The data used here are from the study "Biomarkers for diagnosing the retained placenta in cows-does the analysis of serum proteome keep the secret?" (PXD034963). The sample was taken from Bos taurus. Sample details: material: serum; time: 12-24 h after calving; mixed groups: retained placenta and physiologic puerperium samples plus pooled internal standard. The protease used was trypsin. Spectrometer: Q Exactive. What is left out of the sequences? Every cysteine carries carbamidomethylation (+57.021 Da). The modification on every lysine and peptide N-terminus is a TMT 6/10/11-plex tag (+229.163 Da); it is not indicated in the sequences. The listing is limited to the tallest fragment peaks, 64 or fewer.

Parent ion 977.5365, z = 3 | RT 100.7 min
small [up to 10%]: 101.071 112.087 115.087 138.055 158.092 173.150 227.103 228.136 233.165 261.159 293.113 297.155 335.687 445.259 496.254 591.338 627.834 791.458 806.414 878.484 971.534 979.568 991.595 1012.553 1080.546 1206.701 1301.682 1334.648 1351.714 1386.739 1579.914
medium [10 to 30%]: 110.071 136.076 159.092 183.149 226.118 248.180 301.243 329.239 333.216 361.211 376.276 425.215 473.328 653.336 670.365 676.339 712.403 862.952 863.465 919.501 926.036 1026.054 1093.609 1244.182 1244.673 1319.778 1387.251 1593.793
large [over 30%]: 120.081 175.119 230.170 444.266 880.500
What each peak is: y(1) +R = 175.119 | y(4) +AQA = 445.259 | y(6) +PQ = 670.365 | y(6) 2+ = 335.687 | y(8) +PI = 880.500 | y(9) +V = 979.568 | y(10) +N = 1093.609 | y(11) +L = 1206.701 | y(12) +L = 1319.778 | y(14) +FI = 1579.914 | y(16) 2+ +RD = 926.036 | y(22) 2+ = 1244.182 | y(23) 2+ +D = 1301.682 | b(1) +V = 329.239 | b(2) +D = 444.266 | b(3) +F = 591.338 | b(5) +SL = 791.458 | b(6) +S = 878.484 | b(8) +SD = 1080.546 | b(10) 2+ +RD = 676.339 | b(12) 2+ +FI = 806.414 | b(13) 2+ +L = 862.952 | b(14) 2+ +L = 919.501 | b(16) 2+ +NV = 1026.054 | y(1)-NH3 = 158.092 | y(6)-NH3 = 653.336 | y(8)-NH3 = 863.465 | b(10)-NH3 = 1334.648 | b(12)-H2O = 1593.793 | a(1) = 301.243 | precursor-H2O 3+ = 971.534 | int PQ = 226.118 | int LN = 228.136 | int FI-CO = 233.165 | int FI = 261.159 | int PQA = 297.155 | int PQAQ = 425.215 | int PQAQA = 496.254 | imm. Q = 101.071 | imm. R-NH3 = 112.087 | imm. F = 120.081 | intact tag = 230.170 | y(22) 2+ M+1 = 1244.673
Suggested sequence: VDFSLSSDRDFILLNVPIPQAQAR
Match confidence: secure
Observed mass: 2929.588 Da; Residues the ladder does not order: S4-L5, S7-D8, R9-D10, F11-I12, P17-I18, P19-Q20, A21-A23